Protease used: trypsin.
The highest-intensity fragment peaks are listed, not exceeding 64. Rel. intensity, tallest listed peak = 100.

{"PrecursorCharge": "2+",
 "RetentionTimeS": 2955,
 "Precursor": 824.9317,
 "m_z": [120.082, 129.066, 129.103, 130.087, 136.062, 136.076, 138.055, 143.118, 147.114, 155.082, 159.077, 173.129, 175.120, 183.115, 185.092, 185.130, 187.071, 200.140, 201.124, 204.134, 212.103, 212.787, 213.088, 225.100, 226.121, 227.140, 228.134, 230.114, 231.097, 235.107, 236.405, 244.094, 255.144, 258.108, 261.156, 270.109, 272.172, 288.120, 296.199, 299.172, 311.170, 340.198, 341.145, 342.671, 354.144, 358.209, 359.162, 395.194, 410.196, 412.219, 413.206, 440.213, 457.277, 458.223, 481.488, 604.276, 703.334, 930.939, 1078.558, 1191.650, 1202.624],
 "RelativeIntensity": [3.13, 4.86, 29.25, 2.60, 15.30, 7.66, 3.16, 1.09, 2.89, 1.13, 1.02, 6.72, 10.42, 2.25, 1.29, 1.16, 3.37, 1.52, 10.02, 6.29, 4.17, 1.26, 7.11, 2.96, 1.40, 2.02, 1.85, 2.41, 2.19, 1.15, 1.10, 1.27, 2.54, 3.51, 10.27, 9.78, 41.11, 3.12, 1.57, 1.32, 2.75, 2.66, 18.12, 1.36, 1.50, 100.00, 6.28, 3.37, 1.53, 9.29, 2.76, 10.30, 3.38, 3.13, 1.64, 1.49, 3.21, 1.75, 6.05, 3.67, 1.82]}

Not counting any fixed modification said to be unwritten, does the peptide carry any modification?
No, nothing to report.

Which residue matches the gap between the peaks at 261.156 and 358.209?
Observed 97.053, residue mass 97.053, matched to proline (P).

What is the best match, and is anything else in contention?
AGETVLGTSFQTVPGGK - 0.99

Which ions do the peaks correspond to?
  147.114 y1+
  204.134 y2+
  261.156 y3+
  358.209 y4+
  457.277 y5+
  1078.558 y11+
  1191.650 y12+
  129.066 b2+
  258.108 b3+
  359.162 b4+
  458.223 b5+
  129.103 y1-H2O+
  130.087 y1-NH3+
  340.198 y4-H2O+
  341.145 b4-H2O+
  440.213 b5-H2O+
  230.114 a3+
  155.082 PG internal
  159.077 GT internal
  173.129 TV-CO internal
  183.115 TV-H2O internal
  187.071 GE internal
  201.124 TV internal
  212.103 PGG internal
  213.088 ET-H2O internal
  231.097 ET internal
  235.107 SF internal
  270.109 GET-H2O internal
  288.120 GET internal
  311.170 VPGG internal
  120.082 Imm-F

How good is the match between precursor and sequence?
The theoretical value, m/z 824.9307, yields a relative error of +1.2 ppm.

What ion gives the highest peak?
m/z 358.209 is due to y4+, that is, the last 4 residues (PGGK), charge 1+.

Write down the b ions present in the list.
b2, b3, b4 and b5.